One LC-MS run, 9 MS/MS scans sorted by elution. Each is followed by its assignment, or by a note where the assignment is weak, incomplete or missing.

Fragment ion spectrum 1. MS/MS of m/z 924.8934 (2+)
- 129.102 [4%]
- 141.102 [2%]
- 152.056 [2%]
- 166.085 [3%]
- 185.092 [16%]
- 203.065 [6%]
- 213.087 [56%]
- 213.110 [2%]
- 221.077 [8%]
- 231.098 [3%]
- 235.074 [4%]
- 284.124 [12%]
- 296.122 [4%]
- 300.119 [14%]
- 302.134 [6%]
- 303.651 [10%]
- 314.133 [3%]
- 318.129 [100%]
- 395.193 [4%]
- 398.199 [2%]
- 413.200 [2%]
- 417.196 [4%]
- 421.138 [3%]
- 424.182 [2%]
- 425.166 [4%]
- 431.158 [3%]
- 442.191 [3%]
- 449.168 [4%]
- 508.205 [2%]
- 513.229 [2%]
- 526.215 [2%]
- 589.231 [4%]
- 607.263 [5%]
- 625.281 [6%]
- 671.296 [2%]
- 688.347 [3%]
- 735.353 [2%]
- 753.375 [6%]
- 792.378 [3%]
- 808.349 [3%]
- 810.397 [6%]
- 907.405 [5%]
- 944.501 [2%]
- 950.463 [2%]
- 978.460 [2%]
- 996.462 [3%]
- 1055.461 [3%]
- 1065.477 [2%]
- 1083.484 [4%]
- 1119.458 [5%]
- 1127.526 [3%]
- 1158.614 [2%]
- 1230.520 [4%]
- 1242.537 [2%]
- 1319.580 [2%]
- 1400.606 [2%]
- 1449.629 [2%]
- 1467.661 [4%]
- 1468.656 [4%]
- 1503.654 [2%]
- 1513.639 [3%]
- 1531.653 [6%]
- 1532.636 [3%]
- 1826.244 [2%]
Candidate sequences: {"DSVM(ox)SAN(deam)GKPDPDTVPDS": "98%"}
Elemental formula: C74H117N19O34S; Cleavages seen: 9 of 17; Taxon: Homo sapiens; Order not fixed by the main ion series: D1-S2, S5-A6, G8-D11, P12-T14, D17-S18
What each peak is:
PD-CO internal	185.092
b2	203.065
PD internal	213.087
y2	221.077
M(ox)S internal	235.074
b3-H2O	284.124
PDT-H2O internal	296.122
y3-H2O	300.119
b3	302.134
PDT internal	314.133
y3	318.129
N(deam)GKP internal	398.199
PDTV internal	413.200
y4	417.196
M(ox)SAN(deam) internal	421.138
PDPD internal	425.166
b4-H2O	431.158
b4	449.168
PDPDT internal	526.215
b6-H2O	589.231
PDPDTV internal	625.281
b11-CH4SO	1055.461
b11	1119.458
y11	1127.526
y12	1242.537
y14	1400.606
b15-CH4SO	1467.661
b15-CH4SO M+1	1468.656
a15	1503.654
b15-H2O	1513.639
b15	1531.653

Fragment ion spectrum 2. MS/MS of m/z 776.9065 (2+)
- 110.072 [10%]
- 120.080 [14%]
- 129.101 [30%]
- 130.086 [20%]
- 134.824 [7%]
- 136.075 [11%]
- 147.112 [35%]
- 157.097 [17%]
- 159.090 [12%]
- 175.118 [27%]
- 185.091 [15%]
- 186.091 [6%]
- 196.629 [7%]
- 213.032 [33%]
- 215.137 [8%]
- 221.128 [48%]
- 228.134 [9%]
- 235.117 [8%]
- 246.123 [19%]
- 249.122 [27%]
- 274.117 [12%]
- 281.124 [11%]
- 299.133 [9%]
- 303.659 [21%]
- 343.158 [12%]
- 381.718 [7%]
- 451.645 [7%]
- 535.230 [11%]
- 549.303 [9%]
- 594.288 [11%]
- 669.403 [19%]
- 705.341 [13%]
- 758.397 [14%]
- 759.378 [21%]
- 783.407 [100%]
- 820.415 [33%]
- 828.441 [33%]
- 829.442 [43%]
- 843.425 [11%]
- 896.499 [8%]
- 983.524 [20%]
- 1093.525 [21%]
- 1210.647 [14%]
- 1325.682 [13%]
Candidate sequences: {"GAVDGGLSIPHSTK(cm)R": "70%", "anything else": "30%"}
What each peak is:
immonium H	110.072
y1	175.118
b3	228.134
b4	343.158
y4	549.303
y6	783.407
y7	896.499
y8	983.524
y11	1210.647
y12	1325.682

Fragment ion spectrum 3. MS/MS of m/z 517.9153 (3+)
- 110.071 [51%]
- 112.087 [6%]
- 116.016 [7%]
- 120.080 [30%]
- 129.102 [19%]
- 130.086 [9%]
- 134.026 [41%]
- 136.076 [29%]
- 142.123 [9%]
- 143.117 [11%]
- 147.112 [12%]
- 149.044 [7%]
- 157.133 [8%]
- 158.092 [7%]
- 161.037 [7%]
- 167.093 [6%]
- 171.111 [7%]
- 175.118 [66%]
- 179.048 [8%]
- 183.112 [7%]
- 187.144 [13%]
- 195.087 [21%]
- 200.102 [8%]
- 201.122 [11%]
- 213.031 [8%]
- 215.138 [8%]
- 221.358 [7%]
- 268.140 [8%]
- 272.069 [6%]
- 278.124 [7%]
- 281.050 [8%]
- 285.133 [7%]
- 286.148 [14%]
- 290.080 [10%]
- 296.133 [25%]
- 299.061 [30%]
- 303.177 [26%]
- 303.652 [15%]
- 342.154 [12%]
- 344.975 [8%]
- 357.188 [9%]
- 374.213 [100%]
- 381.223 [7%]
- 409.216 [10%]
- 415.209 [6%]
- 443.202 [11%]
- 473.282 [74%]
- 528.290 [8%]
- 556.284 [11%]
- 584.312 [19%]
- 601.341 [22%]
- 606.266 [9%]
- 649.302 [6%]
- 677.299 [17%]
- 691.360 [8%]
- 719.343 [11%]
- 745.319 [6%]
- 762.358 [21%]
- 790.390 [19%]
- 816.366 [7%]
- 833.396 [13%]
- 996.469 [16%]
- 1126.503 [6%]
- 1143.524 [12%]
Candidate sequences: {"ITGHFYAC(cam)Q(deam)VAQR": "99%"}
Elemental formula: C68H102N20O20S; Cleavages seen: 9 of 12; Taxon: Homo sapiens; Order not fixed by the main ion series: I1-T2, G3-H4, C8-Q9
What each peak is:
immonium H	110.071
immonium R-NH3	112.087
immonium F	120.080
immonium Y	136.076
VA-CO internal	143.117
y1-NH3	158.092
GH-CO internal	167.093
VA internal	171.111
y1	175.118
a2	187.144
GH internal	195.087
AQ internal	200.102
b2	215.138
TGH-H2O internal	278.124
HF internal	285.133
y2-NH3	286.148
C(cam)Q(deam) internal	290.080
TGH internal	296.133
y2	303.177
GHF internal	342.154
y3-NH3	357.188
y3	374.213
a4	381.223
b4	409.216
TGHF internal	443.202
y4	473.282
a5	528.290
b5	556.284
b6	719.343
y6-NH3	745.319
y6	762.358
b7	790.390
y7-NH3	816.366
y7	833.396
y8	996.469
y9-NH3	1126.503
y9	1143.524

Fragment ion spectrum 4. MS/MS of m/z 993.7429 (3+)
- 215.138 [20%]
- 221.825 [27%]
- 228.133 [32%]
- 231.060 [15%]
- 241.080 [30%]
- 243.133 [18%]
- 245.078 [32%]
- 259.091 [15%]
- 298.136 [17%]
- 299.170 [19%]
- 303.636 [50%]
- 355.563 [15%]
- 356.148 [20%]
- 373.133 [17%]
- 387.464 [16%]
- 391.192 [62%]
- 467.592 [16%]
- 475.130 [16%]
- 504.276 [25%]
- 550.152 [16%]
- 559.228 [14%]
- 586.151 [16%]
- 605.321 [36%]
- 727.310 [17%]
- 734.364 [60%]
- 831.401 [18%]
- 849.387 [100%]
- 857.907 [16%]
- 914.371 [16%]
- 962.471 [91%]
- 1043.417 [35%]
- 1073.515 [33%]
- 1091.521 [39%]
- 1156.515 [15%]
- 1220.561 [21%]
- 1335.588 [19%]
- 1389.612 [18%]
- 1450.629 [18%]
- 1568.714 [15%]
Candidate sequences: {"GDAEK(cm)PEEELEEDDDEELDETLSER": "65%", "anything else": "35%"}
What each peak is:
TL internal	215.138
DD internal	231.060
EE-H2O internal	241.080
EL internal	243.133
ED internal	245.078
EE internal	259.091
b4	373.133
y3	391.192
EDDD internal	475.130
y4	504.276
b5	559.228
y5	605.321
PEEELE internal	727.310
y6	734.364
y7	849.387
b8	914.371
y8	962.471
b9	1043.417
y9-H2O	1073.515
y9	1091.521
b10	1156.515
y10	1220.561
y11	1335.588
y12	1450.629

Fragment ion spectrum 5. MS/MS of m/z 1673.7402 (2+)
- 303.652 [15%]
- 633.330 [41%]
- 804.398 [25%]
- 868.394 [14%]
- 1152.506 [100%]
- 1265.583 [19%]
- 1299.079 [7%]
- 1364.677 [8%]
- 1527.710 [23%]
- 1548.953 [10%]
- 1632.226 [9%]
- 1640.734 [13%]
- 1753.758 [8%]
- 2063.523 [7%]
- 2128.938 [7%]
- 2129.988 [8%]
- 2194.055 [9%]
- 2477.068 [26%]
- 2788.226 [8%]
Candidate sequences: {"GM(ox)QELGVHPDQETYTDYVIPC(cam)FDSVNSAR with an M+2 precursor": "90%"}
Elemental formula: C143H214N38O51S2; Cleavages seen: 7 of 28; Taxon: Homo sapiens; Order not fixed by the main ion series: G1-H8, P9-D16, P20-F22, S24-R29
What each peak is:
y6	633.330
b8-CH4SO	804.398
b8	868.394
y10	1152.506
y11	1265.583
b22++	1299.079
y12	1364.677
y13	1527.710
prec-CH4SO++	1640.734
b16-CH4SO	1753.758
y21	2477.068

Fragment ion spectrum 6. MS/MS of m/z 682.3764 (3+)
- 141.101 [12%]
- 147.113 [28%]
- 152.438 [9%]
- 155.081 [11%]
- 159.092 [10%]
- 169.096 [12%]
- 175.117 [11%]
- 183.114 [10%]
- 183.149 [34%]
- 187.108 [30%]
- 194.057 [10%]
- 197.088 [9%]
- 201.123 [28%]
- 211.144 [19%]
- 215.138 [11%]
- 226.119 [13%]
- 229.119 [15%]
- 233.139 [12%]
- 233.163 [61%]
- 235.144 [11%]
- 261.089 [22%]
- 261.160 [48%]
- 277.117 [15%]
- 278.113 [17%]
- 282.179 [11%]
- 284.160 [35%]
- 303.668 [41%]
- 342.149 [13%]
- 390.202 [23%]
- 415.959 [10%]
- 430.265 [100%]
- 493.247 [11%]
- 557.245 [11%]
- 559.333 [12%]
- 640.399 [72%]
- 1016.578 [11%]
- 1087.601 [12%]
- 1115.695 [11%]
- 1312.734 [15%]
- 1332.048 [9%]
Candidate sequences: {"LFEMVLGPAAYNVPLPK(cm)K": "40%", "anything else": "60%"}
What each peak is:
PA-CO internal	141.101
y1	147.113
GP internal	155.081
PA internal	169.096
PL-CO internal	183.149
PL internal	211.144
GPA internal	226.119
a2	233.163
EM internal	261.089
b2	261.160
FE internal	277.117
YN internal	278.113
PK(cm) internal	284.160
b3	390.202
y3	430.265
y5	640.399
y8	1016.578
y9	1087.601
y12	1312.734

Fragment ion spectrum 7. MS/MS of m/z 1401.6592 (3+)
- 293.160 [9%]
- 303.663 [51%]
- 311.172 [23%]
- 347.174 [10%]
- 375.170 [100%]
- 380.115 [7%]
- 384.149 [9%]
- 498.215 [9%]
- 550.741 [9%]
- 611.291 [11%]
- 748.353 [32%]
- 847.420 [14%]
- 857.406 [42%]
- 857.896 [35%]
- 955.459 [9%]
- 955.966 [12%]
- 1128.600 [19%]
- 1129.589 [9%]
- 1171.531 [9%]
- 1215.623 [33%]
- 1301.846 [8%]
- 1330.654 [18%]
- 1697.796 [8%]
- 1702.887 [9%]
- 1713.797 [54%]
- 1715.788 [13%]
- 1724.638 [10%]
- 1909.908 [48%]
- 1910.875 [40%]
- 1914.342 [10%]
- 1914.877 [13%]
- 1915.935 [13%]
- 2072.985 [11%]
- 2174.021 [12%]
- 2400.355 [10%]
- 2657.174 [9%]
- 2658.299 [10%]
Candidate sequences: {"M(ox)NIPTVGIVDTN(deam)C(cam)NPC(cam)LITYPVPGNDDSPLAVHLYC(cam)R": "45%", "M(ox)NIPTVGIVDTNC(cam)N(deam)PC(cam)LITYPVPGNDDSPLAVHLYC(cam)R": "25%", "M(ox)NIPTVGIVDTNC(cam)NPC(cam)LITYPVPGNDDSPLAVHLYC(cam)R with an M+1 precursor": "20%"}
A deamidated peptide is hard to tell from a heavier isotope of the unmodified one.
Taxon: Homo sapiens
What each peak is for the first candidate:
b3-CH4SO	311.172
a3	347.174
b3	375.170
PGND internal	384.149
y3	498.215
y4	611.291
y5	748.353
y6	847.420
y15++	857.406
y17++	955.459
y17++ M+1	955.966
y9	1128.600
y10	1215.623
y11	1330.654
y15	1713.797
y17	1909.908
y34++	1914.877
y18	2072.985
y19	2174.021

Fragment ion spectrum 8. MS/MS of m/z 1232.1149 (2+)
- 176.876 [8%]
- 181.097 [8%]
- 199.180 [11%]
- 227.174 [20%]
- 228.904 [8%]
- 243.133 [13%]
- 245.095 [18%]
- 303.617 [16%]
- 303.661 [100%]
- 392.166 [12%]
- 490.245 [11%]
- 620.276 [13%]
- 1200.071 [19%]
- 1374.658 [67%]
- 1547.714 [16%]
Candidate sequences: {"LLLEPM(ox)FEVPNSDIVC(cam)VEVDK with an M+1 precursor": "60%", "anything else": "40%"}
What each peak is:
a2	199.180
b2	227.174
PM(ox)F internal	392.166
y4	490.245
PM(ox)FEV internal	620.276
y12	1374.658

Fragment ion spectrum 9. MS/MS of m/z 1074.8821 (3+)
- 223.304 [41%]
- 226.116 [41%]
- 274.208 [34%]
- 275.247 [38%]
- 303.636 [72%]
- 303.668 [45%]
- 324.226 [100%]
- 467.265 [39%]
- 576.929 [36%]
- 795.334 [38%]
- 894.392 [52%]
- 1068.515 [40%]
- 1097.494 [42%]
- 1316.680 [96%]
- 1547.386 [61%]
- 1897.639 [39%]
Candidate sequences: {"LPILSEEQVIM(ox)EAVAEHPIVIVC(cam)GETGSGK with an M+1 precursor": "55%", "anything else": "45%"}
What each peak is:
b3	324.226
y8	795.334
y9	894.392
y13	1316.680

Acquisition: The study covers Caenorhabditis elegans and Homo sapiens. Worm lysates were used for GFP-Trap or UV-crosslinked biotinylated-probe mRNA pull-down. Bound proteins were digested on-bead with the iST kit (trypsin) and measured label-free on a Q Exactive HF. Protein digestion was performed with trypsin. Acquired on Q Exactive HF with HCD.